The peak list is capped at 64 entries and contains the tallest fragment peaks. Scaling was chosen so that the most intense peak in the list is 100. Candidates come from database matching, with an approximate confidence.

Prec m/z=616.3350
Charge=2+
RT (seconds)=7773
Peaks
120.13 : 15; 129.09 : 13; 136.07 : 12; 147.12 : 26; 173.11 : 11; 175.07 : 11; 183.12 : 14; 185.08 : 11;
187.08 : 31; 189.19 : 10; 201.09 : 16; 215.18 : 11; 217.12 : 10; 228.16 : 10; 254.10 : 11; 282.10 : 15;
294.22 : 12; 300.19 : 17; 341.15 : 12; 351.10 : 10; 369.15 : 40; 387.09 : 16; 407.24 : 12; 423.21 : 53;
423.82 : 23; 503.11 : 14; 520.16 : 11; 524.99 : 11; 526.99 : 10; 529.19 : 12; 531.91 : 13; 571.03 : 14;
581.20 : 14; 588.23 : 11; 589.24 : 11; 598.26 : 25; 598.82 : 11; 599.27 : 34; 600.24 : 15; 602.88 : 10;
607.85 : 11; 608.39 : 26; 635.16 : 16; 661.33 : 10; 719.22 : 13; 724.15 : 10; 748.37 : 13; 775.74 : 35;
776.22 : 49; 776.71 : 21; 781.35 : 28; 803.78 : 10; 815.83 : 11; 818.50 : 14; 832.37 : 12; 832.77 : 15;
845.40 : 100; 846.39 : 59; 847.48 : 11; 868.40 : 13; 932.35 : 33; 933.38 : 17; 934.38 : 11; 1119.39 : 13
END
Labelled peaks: 147.12 is y1 +K; 294.22 is y2 +M(ox); 407.24 is y3 +L; 520.16 is y4 +L; 635.16 is y5 +D; 748.37 is y6 +L; 845.40 is y7 +P; 423.21 is y7++; 932.35 is y8 +S; 187.08 is b2 +EG; 300.19 is b3 +L; 387.09 is b4 +S; 129.09 is y1-H2O; 282.10 is b3-H2O; 369.15 is b4-H2O; 846.39 is y7 13C; 933.38 is y8 13C
Rank 1: EGLSPLDLLM(ox)K
Probability correct: 99%
Modifications: oxidation on M10 | Formula: C54H94N12O18S | Monoisotopic mass: 1230.6530 Da | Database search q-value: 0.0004 | Protein match: Inhibitor of Bruton tyrosine kinase (Ibtk, Q6ZPR6) | Position in protein: 118-128 | Residues whose order the peaks leave open: E1-G2

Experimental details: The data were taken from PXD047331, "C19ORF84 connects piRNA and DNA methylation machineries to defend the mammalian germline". Sample from Mus musculus. The peptides come from proteins digested with trypsin. MS2 spectra: HCD, acquired on Orbitrap Fusion Lumos. Fragments were measured at unit resolution, so match them within 0.5 m/z.